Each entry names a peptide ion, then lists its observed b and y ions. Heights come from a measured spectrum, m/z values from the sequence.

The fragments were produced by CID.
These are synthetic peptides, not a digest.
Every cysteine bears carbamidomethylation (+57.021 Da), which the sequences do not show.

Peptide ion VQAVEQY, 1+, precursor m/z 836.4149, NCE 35
299.17   170 b3 / 310.14   80 y2 / 398.24   230 b4 / 439.18   190 y3 / 527.28   539 b5 /
538.25   240 y4 / 609.29   400 y5 / 655.34   999 b6 / 737.35   20 y6

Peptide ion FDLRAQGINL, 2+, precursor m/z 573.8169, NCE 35
246.14   380 y2 / 263.10   40 b2 / 359.23   20 y3 / 376.19   20 b3 / 416.25   100 y4 /
442.77   160 y8(2+) / 451.25   110 b8(2+) / 500.28   220 y9(2+) / 508.27   619 b9(2+) / 532.29   90 b4 /
544.31   80 y5 / 603.32   80 b5 / 615.35   60 y6 / 731.38   440 b6 / 771.45   60 y7 /
788.40   80 b7 / 884.53   90 y8 / 901.49   999 b8 / 999.56   20 y9 / 1015.53   40 b9

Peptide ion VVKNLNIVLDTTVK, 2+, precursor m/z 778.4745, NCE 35
327.24   20 b3 / 347.23   20 y3 / 441.28   70 b4 / 448.28   180 y4 / 554.37   90 b5 /
563.30   110 y5 / 605.36   10 b11(2+) / 655.89   20 b12(2+) / 668.41   50 b6 / 676.39   170 y6 /
679.41   999 y12(2+) / 705.42   30 b13(2+) / 728.94   140 y13(2+) / 880.56   70 b8 / 888.54   120 y8 /
993.65   60 b9 / 1002.58   280 y9 / 1108.67   140 b10 / 1115.67   210 y10 / 1209.72   20 b11 /
1229.71   400 y11 / 1310.77   20 b12 / 1357.80   60 y12 / 1409.84   20 b13

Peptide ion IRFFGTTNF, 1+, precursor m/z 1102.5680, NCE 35
417.26   20 b3 / 564.33   50 b4 / 621.35   30 b5 / 686.31   40 y6 / 722.40   20 b6 /
823.45   50 b7 / 833.38   40 y7 / 937.49   999 b8 / 989.48   40 y8

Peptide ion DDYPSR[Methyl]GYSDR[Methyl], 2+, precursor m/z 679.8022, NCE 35
483.24   10 y8(2+) / 564.78   999 y9(2+) / 611.28   30 y5 / 622.29   200 y10(2+) / 1055.44   10 b9 /
1170.47   80 b10

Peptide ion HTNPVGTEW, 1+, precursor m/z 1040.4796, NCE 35
353.16   20 b3 / 450.21   10 b4 / 492.21   20 y4 / 549.28   210 b5 / 591.28   40 y5 /
606.30   100 b6 / 688.33   999 y6 / 707.35   180 b7 / 802.37   430 y7 / 836.39   639 b8 /
903.42   30 y8

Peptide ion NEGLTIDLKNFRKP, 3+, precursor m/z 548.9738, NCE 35
244.17   80 y2 / 301.11   40 b3 / 414.20   30 b4 / 451.78   90 y7(2+) / 492.77   30 b9(2+) /
509.30   30 y8(2+) / 515.25   20 b5 / 565.84   40 y9(2+) / 616.36   220 y10(2+) / 661.38   10 y5 /
672.90   80 y11(2+) / 701.41   999 y12(2+) / 743.36   10 b7 / 765.43   20 b13(2+) / 765.94   60 y13(2+)

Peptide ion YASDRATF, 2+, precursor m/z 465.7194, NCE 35
166.09   190 y1 / 235.11   430 b2 / 247.64   10 y4(2+) / 267.13   70 y2 / 297.14   10 b5(2+) /
322.14   20 b3 / 348.67   60 y6(2+) / 383.18   210 b7(2+) / 384.19   20 y7(2+) / 437.17   70 b4 /
494.27   40 y4 / 593.27   10 b5 / 609.30   60 y5 / 664.30   100 b6 / 696.33   999 y6 /
765.35   290 b7 / 767.37   80 y7

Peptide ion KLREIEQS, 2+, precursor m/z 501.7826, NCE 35
234.11   120 y2 / 320.71   20 b5(2+) / 363.15   220 y3 / 385.23   250 b6(2+) / 437.74   10 y7(2+) /
449.26   999 b7(2+) / 476.24   230 y4 / 527.33   380 b4 / 640.41   749 b5 / 769.46   310 b6 /
897.52   30 b7